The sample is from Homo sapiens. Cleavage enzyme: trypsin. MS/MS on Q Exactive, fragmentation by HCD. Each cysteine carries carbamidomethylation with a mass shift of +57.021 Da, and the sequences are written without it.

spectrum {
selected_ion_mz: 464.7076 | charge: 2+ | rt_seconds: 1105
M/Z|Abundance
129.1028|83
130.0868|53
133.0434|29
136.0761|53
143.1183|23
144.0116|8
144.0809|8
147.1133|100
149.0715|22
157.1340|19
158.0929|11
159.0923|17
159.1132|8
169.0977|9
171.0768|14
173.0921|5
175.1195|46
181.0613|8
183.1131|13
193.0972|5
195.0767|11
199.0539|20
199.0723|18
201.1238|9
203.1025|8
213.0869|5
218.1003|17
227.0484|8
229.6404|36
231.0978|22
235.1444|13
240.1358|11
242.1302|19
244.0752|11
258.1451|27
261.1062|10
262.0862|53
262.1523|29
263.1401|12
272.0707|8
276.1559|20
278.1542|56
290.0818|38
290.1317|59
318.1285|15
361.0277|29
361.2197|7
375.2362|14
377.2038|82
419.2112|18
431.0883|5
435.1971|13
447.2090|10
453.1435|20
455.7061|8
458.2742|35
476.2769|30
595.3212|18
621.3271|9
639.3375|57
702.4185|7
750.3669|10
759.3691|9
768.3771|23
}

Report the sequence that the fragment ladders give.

For the precursor at m/z 464.7076 in charge state 2+, the neutral mass is 927.401 Da.

We read the y series from the C-terminus, starting from water plus a proton (19.018):
y1 147.1133: +128.0955 = K
y2 276.1559: +129.0426 = E
y3 377.2038: +101.0479 = T
y4 476.2769: +99.0731 = V
y5 639.3375: +163.0606 = Y
y6 768.3771: +129.0396 = perhaps E
From the final y ion to the whole peptide (MH+): 160.03 = C(+57.02)

b ions in order from the N-terminus, measured from a proton (1.007):
b2 290.0818: +289.0745 = a gap that fits C(+57.02) + E (order open)
b3 453.1435: +163.0617 = Y

From these steps alone: C[129.0396 Da]YVTEK.

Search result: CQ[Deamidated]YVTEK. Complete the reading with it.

Gap 129.0396 -> Q[Deamidated] (129.043)
Its calculated mass is 927.401 Da, and the precursor gives 927.401.

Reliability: very strong
What each peak is: 147.1133 y1, 129.1028 y1-H2O, 377.2038 y3, 639.3375 y5, 130.0868 y1-NH3, 262.0862 a2, 136.0761 immonium Y, 290.0818 b2, 476.2769 y4, 133.0434 a1, 258.1451 y2-H2O, 768.3771 y6, 231.0978 int(TE), 453.1435 b3, 276.1559 y2, 235.1444 int(YV-CO), 183.1131 int(VT-H2O), 263.1401 int(YV), 750.3669 y6-H2O, 201.1238 int(VT), 621.3271 y5-H2O, 203.1025 int(TE-CO), 272.0707 b2-H2O, 455.7061 p-H2O^2+, 213.0869 int(TE-H2O)